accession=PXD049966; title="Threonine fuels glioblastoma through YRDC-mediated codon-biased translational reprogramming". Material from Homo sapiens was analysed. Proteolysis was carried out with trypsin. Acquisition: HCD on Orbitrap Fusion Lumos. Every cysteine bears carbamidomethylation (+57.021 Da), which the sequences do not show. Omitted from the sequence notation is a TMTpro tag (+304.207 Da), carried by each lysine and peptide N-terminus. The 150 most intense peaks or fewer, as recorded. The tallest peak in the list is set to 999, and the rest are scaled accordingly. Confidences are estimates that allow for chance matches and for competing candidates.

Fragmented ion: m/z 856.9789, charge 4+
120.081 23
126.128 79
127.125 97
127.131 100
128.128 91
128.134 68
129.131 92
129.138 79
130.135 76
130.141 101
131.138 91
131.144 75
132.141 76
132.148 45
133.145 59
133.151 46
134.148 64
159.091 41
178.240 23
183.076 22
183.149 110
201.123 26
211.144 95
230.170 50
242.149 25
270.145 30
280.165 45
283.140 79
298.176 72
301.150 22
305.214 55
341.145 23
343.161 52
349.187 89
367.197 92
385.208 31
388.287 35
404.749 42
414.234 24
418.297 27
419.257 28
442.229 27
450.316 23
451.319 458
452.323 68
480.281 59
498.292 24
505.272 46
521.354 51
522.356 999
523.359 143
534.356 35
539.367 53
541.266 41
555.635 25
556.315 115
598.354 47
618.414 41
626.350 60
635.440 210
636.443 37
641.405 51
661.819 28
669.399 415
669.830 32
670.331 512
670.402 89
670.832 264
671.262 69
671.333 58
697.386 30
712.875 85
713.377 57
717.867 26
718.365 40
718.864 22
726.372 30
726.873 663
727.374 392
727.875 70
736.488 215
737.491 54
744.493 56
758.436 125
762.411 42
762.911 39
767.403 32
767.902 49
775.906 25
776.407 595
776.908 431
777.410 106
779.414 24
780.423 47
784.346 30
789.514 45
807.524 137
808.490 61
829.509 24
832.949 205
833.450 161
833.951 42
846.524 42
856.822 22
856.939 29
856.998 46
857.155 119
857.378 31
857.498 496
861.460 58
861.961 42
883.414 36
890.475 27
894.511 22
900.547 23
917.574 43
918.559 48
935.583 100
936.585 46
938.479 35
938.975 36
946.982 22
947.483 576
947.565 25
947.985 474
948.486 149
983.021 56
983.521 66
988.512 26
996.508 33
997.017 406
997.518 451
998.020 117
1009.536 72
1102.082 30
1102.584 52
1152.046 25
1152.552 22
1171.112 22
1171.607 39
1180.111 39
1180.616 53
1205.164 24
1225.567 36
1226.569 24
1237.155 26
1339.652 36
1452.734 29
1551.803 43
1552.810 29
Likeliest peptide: NHLPQDSQDLVLGGDVPISSIQATIAK
Estimated probability: 0.99
Modifications: only the fixed ones; Elemental formula: C138[13C]14H252N36[15N]4O48; Theoretical neutral mass: 3423.8859 Da; Order not shown by the fragments: P4-Q5, S7-D9, G14-D15, P17-I18, S19-I21
Matched peaks:
  451.319 y1
  522.356 y2
  635.440 y3
  736.488 y4
  807.524 y5
  935.583 y6
  419.257 b1
  556.315 b2
  669.399 b3
  894.511 b5
  1009.536 b6
  505.272 b6²⁺
  1339.652 b9
  670.331 b9²⁺
  1452.734 b10
  726.873 b10²⁺
  1551.803 b11
  776.407 b11²⁺
  832.949 b12²⁺
  861.460 b13²⁺
  947.483 b15²⁺
  997.017 b16²⁺
  1102.082 b18²⁺
  618.414 y3-NH3
  789.514 y5-H2O
  917.574 y6-H2O
  918.559 y6-NH3
  270.145 b2-NH3²⁺
  661.819 b9-NH3²⁺
  717.867 b10-H2O²⁺
  718.365 b10-NH3²⁺
  767.403 b11-H2O²⁺
  938.479 b15-H2O²⁺
  988.512 b16-NH3²⁺
  1180.111 b20-H2O²⁺
  1237.155 b21-NH3²⁺
  641.405 a3
  183.149 internal LP-CO
  201.123 internal IS
  211.144 internal LP
  242.149 internal IQ
  280.165 internal PIS-H2O
  283.140 internal QAT-H2O
  298.176 internal PIS
  301.150 internal QAT
  341.145 internal PQD
  343.161 internal LGGD
  385.208 internal PISS
  414.234 internal IQAT
  498.292 internal PISSI
  626.350 internal PISSIQ
  671.262 internal PQDSQD
  305.214 tag ion
  126.128 tag reporter
  127.125 tag reporter
  127.131 tag reporter
  128.128 tag reporter
  128.134 tag reporter
  129.131 tag reporter
  129.138 tag reporter
  130.135 tag reporter
  130.141 tag reporter
  131.138 tag reporter
  131.144 tag reporter
  132.141 tag reporter
  132.148 tag reporter
  133.145 tag reporter
  133.151 tag reporter
  134.148 tag reporter
  452.323 y1 M+1
  523.359 y2 M+1
  636.443 y3 M+1
  670.402 b3 M+1
  670.832 b9²⁺ M+1
  671.333 b9²⁺ M+2
  718.864 b10-NH3²⁺ M+1
  727.374 b10²⁺ M+1
  727.875 b10²⁺ M+2
  737.491 y4 M+1
  767.902 b11-H2O²⁺ M+1
  776.908 b11²⁺ M+1
  777.410 b11²⁺ M+2
  833.450 b12²⁺ M+1
  833.951 b12²⁺ M+2
  861.961 b13²⁺ M+1
  936.585 y6 M+1
  938.975 b15-H2O²⁺ M+1
  947.985 b15²⁺ M+1
  948.486 b15²⁺ M+2
  997.518 b16²⁺ M+1
  998.020 b16²⁺ M+2
  1102.584 b18²⁺ M+1
  1180.616 b20-H2O²⁺ M+1
  1552.810 b11 M+1